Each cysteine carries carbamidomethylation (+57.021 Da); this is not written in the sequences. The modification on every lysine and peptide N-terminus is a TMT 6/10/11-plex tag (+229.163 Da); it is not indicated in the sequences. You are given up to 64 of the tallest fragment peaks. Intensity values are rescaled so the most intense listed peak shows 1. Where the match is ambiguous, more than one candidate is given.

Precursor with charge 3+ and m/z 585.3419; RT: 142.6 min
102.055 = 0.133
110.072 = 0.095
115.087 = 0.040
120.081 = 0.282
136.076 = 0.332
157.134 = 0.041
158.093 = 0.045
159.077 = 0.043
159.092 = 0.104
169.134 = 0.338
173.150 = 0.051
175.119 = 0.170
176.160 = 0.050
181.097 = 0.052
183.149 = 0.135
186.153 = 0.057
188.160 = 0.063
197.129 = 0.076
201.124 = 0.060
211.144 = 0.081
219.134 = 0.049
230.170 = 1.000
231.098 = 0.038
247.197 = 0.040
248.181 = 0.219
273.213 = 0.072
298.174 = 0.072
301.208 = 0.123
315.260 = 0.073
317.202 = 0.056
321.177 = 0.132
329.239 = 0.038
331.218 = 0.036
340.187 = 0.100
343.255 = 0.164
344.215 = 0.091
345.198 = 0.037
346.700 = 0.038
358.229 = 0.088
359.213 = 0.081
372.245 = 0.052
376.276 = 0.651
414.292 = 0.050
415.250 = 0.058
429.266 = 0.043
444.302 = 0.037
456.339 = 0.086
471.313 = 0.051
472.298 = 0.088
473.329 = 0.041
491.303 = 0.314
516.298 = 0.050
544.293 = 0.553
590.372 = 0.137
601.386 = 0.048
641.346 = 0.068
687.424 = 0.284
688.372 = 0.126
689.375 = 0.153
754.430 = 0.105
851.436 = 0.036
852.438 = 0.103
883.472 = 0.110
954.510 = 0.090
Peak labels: 376.276 (y1 +K); 491.303 (y2 +D); 590.372 (y3 +V); 687.424 (y4 +P); 344.215 (y4++); 358.229 (b1 +Q); 415.250 (b2 +G); 544.293 (b3 +E); 641.346 (b4 +P); 754.430 (b5 +L); 883.472 (b6 +E); 954.510 (b7 +A); 516.298 (a3); 340.187 (internal EPL); 102.055 (immonium E); 230.170 (whole tag)
Plausible peptides:
* QGEPLEAIPVDK	high, 99%
Precursor error: +0.6 ppm; Intensity explained: 47%; Neutral mass: 1753.004 Da

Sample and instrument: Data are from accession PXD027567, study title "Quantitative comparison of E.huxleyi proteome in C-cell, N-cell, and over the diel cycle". Source organism: Emiliania huxleyi. The peptides come from proteins digested with trypsin. Data were collected with HCD fragmentation on Q Exactive HF.